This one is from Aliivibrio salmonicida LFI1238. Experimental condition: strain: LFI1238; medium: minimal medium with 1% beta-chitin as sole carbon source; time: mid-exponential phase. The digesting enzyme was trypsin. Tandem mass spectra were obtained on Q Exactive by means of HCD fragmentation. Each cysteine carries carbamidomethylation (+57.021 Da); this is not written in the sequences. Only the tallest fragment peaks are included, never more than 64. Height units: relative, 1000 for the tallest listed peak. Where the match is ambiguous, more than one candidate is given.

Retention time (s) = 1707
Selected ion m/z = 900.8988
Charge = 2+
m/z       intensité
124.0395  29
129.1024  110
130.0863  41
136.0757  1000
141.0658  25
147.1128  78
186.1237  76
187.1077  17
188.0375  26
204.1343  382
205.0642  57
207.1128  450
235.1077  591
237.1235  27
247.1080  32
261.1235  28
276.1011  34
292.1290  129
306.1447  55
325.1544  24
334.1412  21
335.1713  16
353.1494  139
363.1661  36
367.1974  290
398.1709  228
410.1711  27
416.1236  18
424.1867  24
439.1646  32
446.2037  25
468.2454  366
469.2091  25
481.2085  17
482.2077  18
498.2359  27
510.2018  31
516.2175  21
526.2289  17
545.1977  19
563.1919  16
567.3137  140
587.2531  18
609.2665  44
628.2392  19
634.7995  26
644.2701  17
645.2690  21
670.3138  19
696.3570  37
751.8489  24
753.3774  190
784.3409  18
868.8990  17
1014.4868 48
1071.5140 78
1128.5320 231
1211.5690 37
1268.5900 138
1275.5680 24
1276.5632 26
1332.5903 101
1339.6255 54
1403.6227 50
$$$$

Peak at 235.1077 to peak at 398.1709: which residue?
Gap 163.0632: tyrosine (Y), residue mass 163.0633.

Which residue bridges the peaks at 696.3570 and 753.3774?
A difference of 57.0204 is observed; it matches glycine (G), residue mass 57.0215.

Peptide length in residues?
A total of 17 residues.

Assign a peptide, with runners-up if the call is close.
YAYAGM[Oxidation]GGNFGEVTYGK
How sure: secure, 99%
Also possible: -

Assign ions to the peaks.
[(147.1128, "y1+"), (204.1343, "y2+"), (367.1974, "y3+"), (468.2454, "y4+"), (567.3137, "y5+"), (696.3570, "y6+"), (753.3774, "y7+"), (1014.4868, "y9+"), (1071.5140, "y10+"), (1128.5320, "y11+"), (1275.5680, "y12+"), (1332.5903, "y13+"), (1403.6227, "y14+"), (235.1077, "b2+"), (398.1709, "b3+"), (469.2091, "b4+"), (526.2289, "b5+"), (129.1024, "y1-H2O+"), (130.0863, "y1-NH3+"), (186.1237, "y2-H2O+"), (187.1077, "y2-NH3+"), (1211.5690, "y12-CH4SO+"), (1268.5900, "y13-CH4SO+"), (1339.6255, "y14-CH4SO+"), (609.2665, "b6-CH4SO+"), (207.1128, "a2+"), (498.2359, "a5+"), (868.8990, "parent-CH4SO++"), (205.0642, "internal-GM[Oxidation]"), (276.1011, "internal-AGM[Oxidation]"), (292.1290, "internal-YAG"), (306.1447, "internal-AYA"), (334.1412, "internal-FGE"), (363.1661, "internal-AYAG"), (439.1646, "internal-YAGM[Oxidation]"), (136.0757, "immonium Y"), (1276.5632, "y12+ M+1")]

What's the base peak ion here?
At m/z 136.0757: immonium Y, corresponding to the immonium ion of tyrosine.